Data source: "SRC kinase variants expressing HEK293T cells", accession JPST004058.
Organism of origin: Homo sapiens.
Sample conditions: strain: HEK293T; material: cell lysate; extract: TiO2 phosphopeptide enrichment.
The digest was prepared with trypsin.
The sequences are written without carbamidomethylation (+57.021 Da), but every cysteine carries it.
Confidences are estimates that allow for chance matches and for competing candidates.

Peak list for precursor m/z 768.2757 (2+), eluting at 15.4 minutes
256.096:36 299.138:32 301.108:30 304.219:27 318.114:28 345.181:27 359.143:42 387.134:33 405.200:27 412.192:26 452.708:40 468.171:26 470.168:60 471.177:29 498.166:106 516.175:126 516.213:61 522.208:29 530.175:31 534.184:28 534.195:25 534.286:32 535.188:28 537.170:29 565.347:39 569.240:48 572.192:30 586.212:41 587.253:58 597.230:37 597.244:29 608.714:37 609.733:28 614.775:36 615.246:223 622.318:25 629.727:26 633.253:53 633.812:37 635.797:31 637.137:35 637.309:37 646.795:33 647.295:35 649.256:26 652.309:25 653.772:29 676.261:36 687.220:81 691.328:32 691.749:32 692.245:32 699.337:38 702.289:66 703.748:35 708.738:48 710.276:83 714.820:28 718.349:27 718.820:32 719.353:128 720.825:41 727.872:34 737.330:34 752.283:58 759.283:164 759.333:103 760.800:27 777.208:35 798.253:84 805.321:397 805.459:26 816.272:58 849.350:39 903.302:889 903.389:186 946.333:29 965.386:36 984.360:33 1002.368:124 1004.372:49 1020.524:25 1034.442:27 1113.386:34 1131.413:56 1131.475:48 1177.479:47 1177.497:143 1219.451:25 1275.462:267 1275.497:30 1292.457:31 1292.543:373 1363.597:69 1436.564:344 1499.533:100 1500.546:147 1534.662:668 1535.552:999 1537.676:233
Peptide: EMGSEVSEDS(ph)EEK
Est. probability: 99%
Molecular formula: C56H91N14O32PS; Calculated monoisotopic mass: 1534.5382 Da; Precursor mass error: -0.9 ppm; Matched intensity: 45%; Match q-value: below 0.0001; Source protein: GRIP and coiled-coil domain-containing protein 2 (GCC2, Q8IWJ2); Protein positions: 765-777
Explained peaks: 318.114 is b_3 | 387.134 is b_4-H2O | 405.200 is y_3 | 516.175 is b_5-H2O | 534.184 is b_5 | 572.192 is y_4 | 609.733 is y_10^2+ | 615.246 is b_6-H2O | 629.727 is y_11-NH3^2+ | 633.253 is b_6 | 687.220 is y_5 | 702.289 is b_7-H2O | 703.748 is y_12^2+ | 759.283 is p-H2O^2+ | 798.253 is y_6-H2O | 805.321 is y_7-H3PO4 | 816.272 is y_6 | 903.302 is y_7 | 946.333 is b_9-H2O | 984.360 is y_8-H2O | 1002.368 is y_8 | 1113.386 is y_9-H2O | 1131.413 is y_9 | 1177.479 is y_11-H3PO4 | 1275.462 is y_11 | 1535.552 is p